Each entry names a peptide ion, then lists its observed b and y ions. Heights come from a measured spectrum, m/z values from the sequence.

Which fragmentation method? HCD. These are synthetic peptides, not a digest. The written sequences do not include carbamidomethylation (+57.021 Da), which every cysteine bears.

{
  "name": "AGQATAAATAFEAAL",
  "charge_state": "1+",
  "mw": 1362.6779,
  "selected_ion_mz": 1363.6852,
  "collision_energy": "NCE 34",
  "ms2": [[129.066, 7, "b2"], [203.139, 4, "y2"], [257.124, 83, "b3"], [328.162, 71, "b4"], [429.209, 39, "b5"], [500.246, 82, "b6"], [550.287, 3, "y5"], [571.283, 100, "b7"], [642.321, 62, "b8"], [743.368, 26, "b9"], [814.405, 14, "b10"], [961.474, 8, "b11"], [1090.516, 4, "b12"]]
}

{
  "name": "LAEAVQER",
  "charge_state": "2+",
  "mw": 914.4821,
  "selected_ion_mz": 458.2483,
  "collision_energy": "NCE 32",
  "ms2": [[175.119, 14, "y1"], [185.128, 47, "b2"], [266.148, 3, "y4++"], [304.162, 9, "y2"], [314.171, 9, "b3"], [385.208, 3, "b4"], [432.220, 26, "y3"], [531.289, 29, "y4"], [602.326, 57, "y5"], [731.368, 100, "y6"], [802.405, 55, "y7"]]
}

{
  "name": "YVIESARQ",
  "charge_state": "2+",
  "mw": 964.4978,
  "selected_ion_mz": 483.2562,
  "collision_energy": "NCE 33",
  "ms2": [[147.076, 2, "y1"], [263.139, 27, "b2"], [303.178, 2, "y2"], [352.190, 1, "y6++"], [374.215, 3, "y3"], [461.247, 28, "y4"], [590.289, 43, "y5"], [703.373, 100, "y6"], [802.442, 11, "y7"], [819.436, 2, "b7"]]
}

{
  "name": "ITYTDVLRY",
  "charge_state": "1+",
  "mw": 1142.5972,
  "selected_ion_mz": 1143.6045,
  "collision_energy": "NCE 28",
  "ms2": [[338.182, 4, "y2"], [451.266, 10, "y3"], [550.335, 100, "y4"], [594.277, 13, "b5"], [665.362, 12, "y5"], [693.345, 18, "b6"], [766.409, 8, "y6"], [806.429, 8, "b7"], [929.473, 7, "y7"], [962.531, 39, "b8"]]
}